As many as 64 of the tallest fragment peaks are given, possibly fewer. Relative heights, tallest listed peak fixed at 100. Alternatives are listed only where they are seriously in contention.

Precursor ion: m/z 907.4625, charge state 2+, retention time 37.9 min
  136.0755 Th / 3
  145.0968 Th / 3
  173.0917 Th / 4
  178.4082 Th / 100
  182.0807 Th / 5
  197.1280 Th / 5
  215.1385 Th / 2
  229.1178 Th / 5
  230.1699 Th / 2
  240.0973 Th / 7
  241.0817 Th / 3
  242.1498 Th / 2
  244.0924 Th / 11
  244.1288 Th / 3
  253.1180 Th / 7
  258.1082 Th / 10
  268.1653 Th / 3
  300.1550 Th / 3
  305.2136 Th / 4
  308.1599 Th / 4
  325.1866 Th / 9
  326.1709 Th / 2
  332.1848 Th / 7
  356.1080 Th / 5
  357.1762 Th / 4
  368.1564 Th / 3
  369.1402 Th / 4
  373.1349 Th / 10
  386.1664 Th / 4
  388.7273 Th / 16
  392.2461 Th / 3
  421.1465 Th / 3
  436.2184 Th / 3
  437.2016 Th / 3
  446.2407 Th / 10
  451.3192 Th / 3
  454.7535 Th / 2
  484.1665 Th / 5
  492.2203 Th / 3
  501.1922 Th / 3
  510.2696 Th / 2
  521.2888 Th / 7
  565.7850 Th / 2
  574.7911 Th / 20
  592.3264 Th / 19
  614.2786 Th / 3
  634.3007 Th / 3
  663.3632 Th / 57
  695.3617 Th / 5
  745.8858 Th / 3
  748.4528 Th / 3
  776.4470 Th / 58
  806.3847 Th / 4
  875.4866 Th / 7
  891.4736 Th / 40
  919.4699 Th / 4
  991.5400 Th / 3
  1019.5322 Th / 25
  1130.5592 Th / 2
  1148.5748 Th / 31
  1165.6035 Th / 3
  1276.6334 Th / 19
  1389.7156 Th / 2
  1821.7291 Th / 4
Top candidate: [TMTpro]-SEAALDQEQITAAY
P(correct): 0.99
Theoretical neutral mass: 1812.9066 Da
Precursor error: +2.1 ppm
Explained intensity: 60%
Bonds covered: 12 of 13
From protein: Protein PRRC2C (PRRC2C, Q9Y520)
Residues: 834-847
Peptide ends: one end was not made by the enzyme
Order not fixed by the main ion series: T11-A12
Peak labels:
b5	776.45
b4	663.36
b6	891.47
b8	1148.57
b7	1019.53
b3	592.33
b9	1276.63
internal-DQ	244.09
internal-QE	258.11
internal-DQE	373.13
y2	253.12
internal-QE-H2O	240.10
b2	521.29
internal-LD	229.12
internal-IT-H2O	197.13
y1	182.08
internal-LDQ	357.18
whole tag	305.21
internal-QEQ	386.17
internal-TA	173.09
a7	991.54
internal-TA-CO	145.10
a5	748.45
b1	392.25
immonium Y	136.08
internal-ALD	300.16
internal-QEQ-H2O	368.16
internal-DQEQ	501.19
internal-TAA	244.13
internal-QI	242.15
b8-H2O	1130.56
internal-IT	215.14
b10	1389.72

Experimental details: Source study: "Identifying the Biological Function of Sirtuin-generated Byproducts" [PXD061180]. The sample was obtained from Homo sapiens. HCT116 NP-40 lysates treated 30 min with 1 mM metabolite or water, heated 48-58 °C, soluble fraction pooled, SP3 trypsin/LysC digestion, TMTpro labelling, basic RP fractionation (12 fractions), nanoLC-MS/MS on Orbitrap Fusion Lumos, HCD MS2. The sample: strain: HCT116; material: cell lysate; extract: soluble fraction after 48-58 °C heat gradient; multiplexed treatments: water control, O-acetyl-ADP-ribose, ADP-ribose, nicotinamide, NAD, AMP (1 mM each). Cleaved with trypsin. Instrument used: Orbitrap Fusion Lumos. Fragmentation used: HCD.